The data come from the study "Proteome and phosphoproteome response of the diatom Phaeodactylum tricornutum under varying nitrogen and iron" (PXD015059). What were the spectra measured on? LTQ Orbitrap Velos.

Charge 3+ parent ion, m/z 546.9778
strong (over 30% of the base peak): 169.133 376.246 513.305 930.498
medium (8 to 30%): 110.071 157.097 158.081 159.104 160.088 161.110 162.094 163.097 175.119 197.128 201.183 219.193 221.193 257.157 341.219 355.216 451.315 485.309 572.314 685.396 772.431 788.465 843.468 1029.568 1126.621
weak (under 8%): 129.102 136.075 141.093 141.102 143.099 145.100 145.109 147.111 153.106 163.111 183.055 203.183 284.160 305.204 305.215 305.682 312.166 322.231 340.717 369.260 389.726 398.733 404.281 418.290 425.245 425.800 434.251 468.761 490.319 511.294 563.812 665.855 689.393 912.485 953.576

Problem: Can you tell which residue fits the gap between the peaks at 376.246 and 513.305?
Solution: The separation is 137.059, consistent with histidine (H) at residue mass 137.059.

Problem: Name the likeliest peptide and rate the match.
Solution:
1) [iTRAQ8plex]-AHPVSASLSGVGPR, high

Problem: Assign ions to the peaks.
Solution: y10 = 930.498; b2 = 513.305; internal PV-28 = 169.133; b1 = 376.246; H immonium = 110.071; a2 = 485.309; y8 = 772.431; b2^2 = 257.157; y9 = 843.468; y6 = 572.314; y11 = 1029.568; y12 = 1126.621; internal GV = 157.097; y1 = 175.119; y7 = 685.396; internal PV = 197.128; b4^2 = 355.216; internal PVS = 284.160; b7-18^2 = 468.761; b3^2 = 305.682; b6-18^2 = 425.245; b5-18^2 = 389.726; y12^2 = 563.812; b6^2 = 434.251; y3-17 = 312.166; tag ion = 305.215; b5^2 = 398.733; y10-18 = 912.485; internal GV-28 = 129.102

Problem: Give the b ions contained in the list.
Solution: b1, b2, b3, b4, b5 and b6.

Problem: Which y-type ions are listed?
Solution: y1, y6, y7, y8, y9, y10, y11 and y12.

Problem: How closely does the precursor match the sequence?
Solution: Theoretical m/z 546.9791; mass error -2.5 ppm.